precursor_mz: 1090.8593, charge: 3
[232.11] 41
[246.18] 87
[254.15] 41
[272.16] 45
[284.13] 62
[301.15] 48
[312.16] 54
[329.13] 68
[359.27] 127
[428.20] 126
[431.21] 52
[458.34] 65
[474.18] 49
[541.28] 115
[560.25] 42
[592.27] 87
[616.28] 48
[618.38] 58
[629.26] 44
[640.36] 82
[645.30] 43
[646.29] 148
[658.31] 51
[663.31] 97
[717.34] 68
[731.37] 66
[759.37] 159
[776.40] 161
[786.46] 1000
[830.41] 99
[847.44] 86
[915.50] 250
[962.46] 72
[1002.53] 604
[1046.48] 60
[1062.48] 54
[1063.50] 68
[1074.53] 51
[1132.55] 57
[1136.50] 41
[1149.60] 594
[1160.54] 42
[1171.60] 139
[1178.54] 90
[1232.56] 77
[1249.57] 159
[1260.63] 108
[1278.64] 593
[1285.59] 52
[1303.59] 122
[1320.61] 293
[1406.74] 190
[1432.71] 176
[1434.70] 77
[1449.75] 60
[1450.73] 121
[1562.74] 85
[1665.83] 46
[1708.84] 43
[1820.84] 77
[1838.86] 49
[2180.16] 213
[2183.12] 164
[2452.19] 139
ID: ALSYNNIADTDAALEC[Carbamidomethyl]VK[Carbamyl]EFSEPAC[Carbamidomethyl]VIVK 90%
Modifications: carbamidomethylation on C16, carbamylation on K18 and carbamidomethylation on C25; Chemical formula: C141H224N36O49S2; Bonds covered: 19 of 28; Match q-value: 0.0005; Protein: Bifunctional purine biosynthesis protein PurH (purH, A0AB37VE19); Protein's organism: Enterobacter cloacae; Order not shown by the fragments: A1-S3, Y4-N6, L14-E15, C16-V17, P23-C25, V28-K29
Peak annotations: {"y2": 246.18, "b3-H2O": 254.15, "b3": 272.16, "int(K[Carbamyl]E)": 301.15, "int(PAC[Carbamidomethyl])": 329.13, "y3": 359.27, "int(PAC[Carbamidomethyl]V)": 428.20, "int(C[Carbamidomethyl]VK[Carbamyl])": 431.21, "y4": 458.34, "int(PAC[Carbamidomethyl]VI)": 541.28, "int(EC[Carbamidomethyl]VK[Carbamyl])": 560.25, "int(PAC[Carbamidomethyl]VIV)": 640.36, "b6-H2O": 645.30, "b6-NH3": 646.29, "b6": 663.31, "b7-NH3": 759.37, "b7": 776.40, "y7": 786.46, "b8-NH3": 830.41, "b8": 847.44, "y8": 915.50, "b9": 962.46, "y9": 1002.53, "b10-NH3": 1046.48, "b10": 1063.50, "y10": 1149.60, "b11-H2O": 1160.54, "b11": 1178.54, "b12-NH3": 1232.56, "b12": 1249.57, "y11-H2O": 1260.63, "y11": 1278.64, "b13-NH3": 1303.59, "b13": 1320.61, "y12-NH3": 1432.71, "y12": 1449.75, "b15": 1562.74, "y14": 1708.84}

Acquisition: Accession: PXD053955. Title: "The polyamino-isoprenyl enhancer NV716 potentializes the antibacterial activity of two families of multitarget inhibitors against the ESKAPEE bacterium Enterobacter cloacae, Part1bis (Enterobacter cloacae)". The sample originates from Enterobacter cloacae. Experimental condition: strain: ATCC 23355; material: cell lysate; extract: streptavidin enrichment of click-labelled proteins. The protein sample was treated with trypsin for digestion. These spectra were measured on Q Exactive Plus. These are deconvoluted peaks, so an ion of higher charge, the precursor included, can appear at its 1+ m/z.